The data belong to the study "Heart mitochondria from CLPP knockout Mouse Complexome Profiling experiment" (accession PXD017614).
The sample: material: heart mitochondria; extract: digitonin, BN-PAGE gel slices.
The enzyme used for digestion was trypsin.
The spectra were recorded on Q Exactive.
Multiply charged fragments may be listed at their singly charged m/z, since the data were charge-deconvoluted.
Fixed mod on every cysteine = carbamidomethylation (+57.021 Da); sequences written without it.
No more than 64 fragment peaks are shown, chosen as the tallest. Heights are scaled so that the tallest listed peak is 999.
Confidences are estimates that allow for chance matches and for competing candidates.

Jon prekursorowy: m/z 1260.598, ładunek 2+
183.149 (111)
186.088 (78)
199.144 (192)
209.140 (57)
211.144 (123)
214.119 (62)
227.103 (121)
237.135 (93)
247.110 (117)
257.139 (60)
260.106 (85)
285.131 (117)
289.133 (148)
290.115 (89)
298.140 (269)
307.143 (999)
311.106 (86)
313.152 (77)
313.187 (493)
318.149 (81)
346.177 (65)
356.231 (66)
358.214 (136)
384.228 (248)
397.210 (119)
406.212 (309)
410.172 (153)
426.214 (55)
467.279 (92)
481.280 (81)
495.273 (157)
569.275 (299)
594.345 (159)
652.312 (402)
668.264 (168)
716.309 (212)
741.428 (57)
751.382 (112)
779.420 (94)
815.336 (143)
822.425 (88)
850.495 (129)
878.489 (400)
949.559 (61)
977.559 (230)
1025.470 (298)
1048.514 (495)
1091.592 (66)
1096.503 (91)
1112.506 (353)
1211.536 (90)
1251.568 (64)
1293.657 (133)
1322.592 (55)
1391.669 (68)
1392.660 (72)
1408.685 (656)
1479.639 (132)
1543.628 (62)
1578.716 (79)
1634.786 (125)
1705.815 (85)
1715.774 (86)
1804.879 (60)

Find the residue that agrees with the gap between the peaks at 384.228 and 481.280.
Gap of 97.052 observed, consistent with residue mass 97.053 for proline (P).

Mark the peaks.
307.143 [y2 +CK] | 406.212 [y3 +V] | 569.275 [y4 +Y] | 716.309 [y5 +M(ox)] | 1112.506 [y9] | 1543.628 [y13] | 199.144 [b2 +VV] | 313.187 [b3 +N] | 384.228 [b4 +A] | 481.280 [b5 +P] | 741.428 [b7 +IF] | 878.489 [b8 +H] | 977.559 [b9 +V] | 1091.592 [b10 +N] | 1293.657 [b12 +SD] | 1408.685 [b13 +D] | 1634.786 [b15 +PE] | 1705.815 [b16 +A] | 1804.879 [b17 +V] | 289.133 [y2-H2O] | 290.115 [y2-NH3] | 652.312 [y5-CH4SO] | 751.382 [y6-CH4SO] | 1048.514 [y9-CH4SO] | 1479.639 [y13-CH4SO] | 1578.716 [y14-CH4SO] | 1715.774 [y15-CH4SO] | 1391.669 [b13-NH3] | 356.231 [a4] | 850.495 [a8] | 949.559 [a9] | 183.149 [internal PI-CO] | 186.088 [internal NA] | 209.140 [internal HV-CO] | 211.144 [internal PI] | 214.119 [internal VN] | 227.103 [internal PE] | 237.135 [internal HV] | 247.110 [internal VM(ox)] | 260.106 [internal VC] | 298.140 [internal PEA] | 311.106 [internal M(ox)Y] | 318.149 [internal AVM(ox)] | 358.214 [internal PIF] | 397.210 [internal PEAV] | 410.172 [internal VM(ox)Y] | 495.273 [internal PIFH]

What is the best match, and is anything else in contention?
VVNAPIFHVNSDDPEAVM(ox)YVCK (99%)

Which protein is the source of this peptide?
2-oxoglutarate dehydrogenase complex component E1 (Ogdh, Q60597), residues 467 to 488.

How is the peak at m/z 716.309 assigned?
The ion y5 gives the peak at m/z 716.309; it corresponds to the last 5 residues (MYVCK), charge 1+.

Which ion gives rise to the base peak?
Identity of m/z 307.143: y2 - the last 2 residues (CK), charge 1+.